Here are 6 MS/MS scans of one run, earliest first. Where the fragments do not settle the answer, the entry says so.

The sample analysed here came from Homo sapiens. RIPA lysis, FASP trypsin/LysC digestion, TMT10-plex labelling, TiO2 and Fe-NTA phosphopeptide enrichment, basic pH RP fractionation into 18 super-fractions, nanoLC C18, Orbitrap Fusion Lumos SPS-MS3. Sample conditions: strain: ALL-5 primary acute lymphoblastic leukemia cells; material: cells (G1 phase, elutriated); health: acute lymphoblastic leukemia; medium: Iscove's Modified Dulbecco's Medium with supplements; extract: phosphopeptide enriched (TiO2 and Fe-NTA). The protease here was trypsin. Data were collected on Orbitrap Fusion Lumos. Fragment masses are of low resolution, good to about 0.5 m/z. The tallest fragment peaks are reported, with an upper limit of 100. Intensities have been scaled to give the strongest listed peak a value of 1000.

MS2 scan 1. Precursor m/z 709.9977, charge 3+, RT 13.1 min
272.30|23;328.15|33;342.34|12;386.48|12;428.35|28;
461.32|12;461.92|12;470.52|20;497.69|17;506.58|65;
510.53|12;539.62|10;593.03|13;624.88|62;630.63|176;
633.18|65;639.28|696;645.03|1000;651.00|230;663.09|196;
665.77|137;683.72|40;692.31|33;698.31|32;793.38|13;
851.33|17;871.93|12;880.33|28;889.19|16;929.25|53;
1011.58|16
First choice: [TMT6plex]-RPAEATSS[Phospho]PTS[Phospho]PERPR (confidence 0.70) or [TMT6plex]-RPAEATS[Phospho]SPTS[Phospho]PERPR (confidence 0.10) or [TMT6plex]-RPAEAT[Phospho]SSPTS[Phospho]PERPR (confidence 0.05) or [TMT6plex]-RPAEATSS[Phospho]PT[Phospho]SPERPR (confidence 0.05)
Too few site-determining ions to place the modification firmly.
Annotation (top candidate):
mz,ion
272.30,y2
328.15,y5^2
506.58,b8-98^2
639.28,y11-98^2
683.72,b4
880.33,b14-98^2
1011.58,b8-98

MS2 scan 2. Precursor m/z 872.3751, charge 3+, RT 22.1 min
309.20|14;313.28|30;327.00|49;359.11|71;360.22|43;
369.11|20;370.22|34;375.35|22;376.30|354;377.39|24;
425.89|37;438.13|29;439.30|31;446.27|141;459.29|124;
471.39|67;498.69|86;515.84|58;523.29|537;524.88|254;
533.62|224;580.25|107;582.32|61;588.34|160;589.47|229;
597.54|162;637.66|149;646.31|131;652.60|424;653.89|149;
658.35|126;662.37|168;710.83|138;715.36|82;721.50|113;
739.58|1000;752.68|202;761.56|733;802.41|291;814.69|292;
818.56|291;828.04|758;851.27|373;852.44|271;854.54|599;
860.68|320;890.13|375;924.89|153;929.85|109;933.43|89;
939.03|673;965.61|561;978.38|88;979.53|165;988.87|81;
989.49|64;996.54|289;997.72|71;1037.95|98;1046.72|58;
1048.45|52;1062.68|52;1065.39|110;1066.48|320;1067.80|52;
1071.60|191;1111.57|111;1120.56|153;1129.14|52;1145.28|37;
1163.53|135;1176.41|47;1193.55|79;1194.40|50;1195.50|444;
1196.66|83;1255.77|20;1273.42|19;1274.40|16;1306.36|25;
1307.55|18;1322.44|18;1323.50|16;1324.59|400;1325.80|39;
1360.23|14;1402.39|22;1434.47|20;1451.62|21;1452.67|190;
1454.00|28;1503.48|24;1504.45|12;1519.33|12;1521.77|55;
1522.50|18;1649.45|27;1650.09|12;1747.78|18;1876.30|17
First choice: [TMT6plex]-ESPDGSYTEEQS[Phospho]QESEM[Oxidation]K[TMT6plex] (confidence 0.99)
Annotation:
mz,ion
359.11,b1
370.22,y4^2
376.30,y1
377.39,y1 isotope
446.27,b2
498.69,y6^2
523.29,y2
582.32,y7^2
589.47,b9-18^2
597.54,y8-98^2
646.31,y8^2
653.89,b10-18^2
658.35,b4
710.83,y9^2
715.36,b5
739.58,y4
761.56,b12-98^2
802.41,b6
890.13,b14-98^2
929.85,b14-18^2
933.43,b15-98^2
939.03,b14^2
965.61,b7
979.53,y14^2 or y6-17
996.54,y6
997.72,y6 isotope
1037.95,b16-18^2
1048.45,b8-18
1066.48,b8
1071.60,b17-98^2
1111.57,b17-18^2
1120.56,b17^2
1129.14,y17^2
1163.53,y7
1193.55,y8-98
1194.40,y8-98 isotope
1195.50,b9
1196.66,b9 isotope
1324.59,b10
1451.62,y10-98
1452.67,b11
1521.77,b12-98
1747.78,b13

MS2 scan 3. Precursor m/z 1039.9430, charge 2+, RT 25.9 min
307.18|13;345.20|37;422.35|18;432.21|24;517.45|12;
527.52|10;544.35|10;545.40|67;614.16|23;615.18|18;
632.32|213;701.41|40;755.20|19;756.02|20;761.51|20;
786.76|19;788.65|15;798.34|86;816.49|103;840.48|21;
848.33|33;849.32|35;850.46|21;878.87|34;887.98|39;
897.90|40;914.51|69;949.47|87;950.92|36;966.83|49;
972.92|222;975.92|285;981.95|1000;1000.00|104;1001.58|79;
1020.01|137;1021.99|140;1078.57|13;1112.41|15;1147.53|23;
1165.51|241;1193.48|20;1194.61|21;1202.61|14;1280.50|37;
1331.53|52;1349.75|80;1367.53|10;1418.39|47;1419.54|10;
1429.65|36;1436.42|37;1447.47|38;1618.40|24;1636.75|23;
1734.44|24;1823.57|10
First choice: [TMT6plex]-DSIS[Phospho]SDSETSEPLSC[Carbamidomethyl]R (confidence 0.95)
Annotation:
mz,ion
345.20,b1
432.21,b2
545.40,b3
632.32,y5
701.41,b5-98
816.49,b6-98
848.33,y7
914.51,b6
949.47,y8
1001.58,b7
1112.41,b8-18
1147.53,y10-18
1165.51,y10
1280.50,y11
1429.65,b11-18
1447.47,b11
1636.75,y15-98

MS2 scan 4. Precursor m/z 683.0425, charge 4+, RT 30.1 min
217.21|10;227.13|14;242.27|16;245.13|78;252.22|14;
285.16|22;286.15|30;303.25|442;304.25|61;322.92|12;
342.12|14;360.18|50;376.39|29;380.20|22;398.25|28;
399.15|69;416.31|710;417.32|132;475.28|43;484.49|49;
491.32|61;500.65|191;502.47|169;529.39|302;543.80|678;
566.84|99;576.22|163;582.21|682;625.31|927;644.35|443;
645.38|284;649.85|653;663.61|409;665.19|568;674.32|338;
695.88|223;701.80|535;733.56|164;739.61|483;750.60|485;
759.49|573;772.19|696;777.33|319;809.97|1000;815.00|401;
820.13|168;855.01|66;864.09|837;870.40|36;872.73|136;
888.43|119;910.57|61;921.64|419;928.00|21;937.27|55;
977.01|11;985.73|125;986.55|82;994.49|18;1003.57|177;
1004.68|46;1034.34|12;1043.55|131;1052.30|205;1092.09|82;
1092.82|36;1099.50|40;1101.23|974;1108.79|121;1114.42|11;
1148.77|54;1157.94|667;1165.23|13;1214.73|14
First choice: [TMT6plex]-K[TMT6plex]TSS[Phospho]DDES[Phospho]EEDEDDLLQR (confidence 0.35) or [TMT6plex]-K[TMT6plex]TS[Phospho]SDDES[Phospho]EEDEDDLLQR (confidence 0.30) or [TMT6plex]-K[TMT6plex]TS[Phospho]S[Phospho]DDESEEDEDDLLQR (confidence 0.10) or [TMT6plex]-K[TMT6plex]T[Phospho]SSDDES[Phospho]EEDEDDLLQR (confidence 0.10) or another sequence or form (confidence 0.15)
Too few site-determining ions to place the modification firmly.
Annotation (top candidate):
mz,ion
285.16,y2-18
286.15,y2-17
303.25,y2
380.20,y6^2
398.25,y3-18
416.31,y3
417.32,y3 isotope
502.47,y8^2
529.39,y4
566.84,y9^2
644.35,y5
750.60,b9-98^2
759.49,y6
815.00,b10-98^2
855.01,b10-18^2
864.09,b10^2
870.40,y7-18
872.73,b11-98^2
888.43,y7
921.64,b11^2
937.27,b12-98^2
985.73,b12^2
994.49,b13-98^2
1003.57,y8
1004.68,y8 isotope
1043.55,b13^2
1052.30,b14-98^2
1092.09,b14-18^2
1101.23,b14^2
1108.79,b15-98^2
1157.94,b15^2

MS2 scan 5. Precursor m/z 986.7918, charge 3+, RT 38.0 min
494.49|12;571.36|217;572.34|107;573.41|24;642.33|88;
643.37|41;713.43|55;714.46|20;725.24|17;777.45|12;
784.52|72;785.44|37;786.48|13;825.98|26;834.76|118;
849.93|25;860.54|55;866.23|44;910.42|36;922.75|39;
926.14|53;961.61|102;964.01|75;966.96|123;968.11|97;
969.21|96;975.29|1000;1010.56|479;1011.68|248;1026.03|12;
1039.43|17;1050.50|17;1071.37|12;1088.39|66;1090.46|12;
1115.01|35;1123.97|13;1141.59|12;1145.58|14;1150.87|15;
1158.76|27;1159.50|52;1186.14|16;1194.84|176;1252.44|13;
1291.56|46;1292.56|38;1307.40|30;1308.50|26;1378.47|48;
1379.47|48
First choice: [TMT6plex]-NLDPDPEPPSPDS[Phospho]PTETFAAPAEVR (confidence 0.90) or [TMT6plex]-NLDPDPEPPS[Phospho]PDSPTETFAAPAEVR (confidence 0.05)
Too few site-determining ions to place the modification firmly.
Annotation (top candidate):
mz,ion
571.36,y5
642.33,y6
643.37,y6 isotope
713.43,y7
714.46,y7 isotope
784.52,b5
834.76,y15^2
860.54,y8
961.61,y9
975.29,y18^2
1010.56,b7
1011.68,b7 isotope
1194.84,b20^2
1291.56,b10
1292.56,b10 isotope

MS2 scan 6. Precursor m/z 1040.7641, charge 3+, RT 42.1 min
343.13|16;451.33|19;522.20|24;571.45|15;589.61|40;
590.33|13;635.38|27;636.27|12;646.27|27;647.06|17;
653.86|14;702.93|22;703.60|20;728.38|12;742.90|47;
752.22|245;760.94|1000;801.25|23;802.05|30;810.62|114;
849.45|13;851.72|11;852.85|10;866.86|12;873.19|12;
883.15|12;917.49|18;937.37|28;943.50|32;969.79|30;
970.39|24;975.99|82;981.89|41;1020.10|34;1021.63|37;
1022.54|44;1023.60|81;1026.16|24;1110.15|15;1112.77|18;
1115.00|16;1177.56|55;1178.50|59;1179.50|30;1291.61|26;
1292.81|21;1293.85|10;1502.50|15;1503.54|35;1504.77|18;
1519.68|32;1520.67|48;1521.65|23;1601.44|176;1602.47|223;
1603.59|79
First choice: [TMT6plex]-S[Phospho]DSTNS[Phospho]EDNYVPMNPGSSTLLAM[Oxidation]ER (confidence 0.25) or [TMT6plex]-S[Phospho]DS[Phospho]TNSEDNYVPMNPGSSTLLAM[Oxidation]ER (confidence 0.25) or [TMT6plex]-SDS[Phospho]TNS[Phospho]EDNYVPMNPGSSTLLAM[Oxidation]ER (confidence 0.20) or [TMT6plex]-S[Phospho]DST[Phospho]NSEDNYVPMNPGSSTLLAM[Oxidation]ER (confidence 0.05) or another sequence or form (confidence 0.25)
Too few site-determining ions to place the modification firmly.
Annotation (top candidate):
mz,ion
522.20,y4
589.61,y11^2
635.38,y5
636.27,y5 isotope
646.27,y12^2
1023.60,y9
1177.56,y11
1291.61,y12
1292.81,y12 isotope
1503.54,b11-98
1519.68,y14
1601.44,b11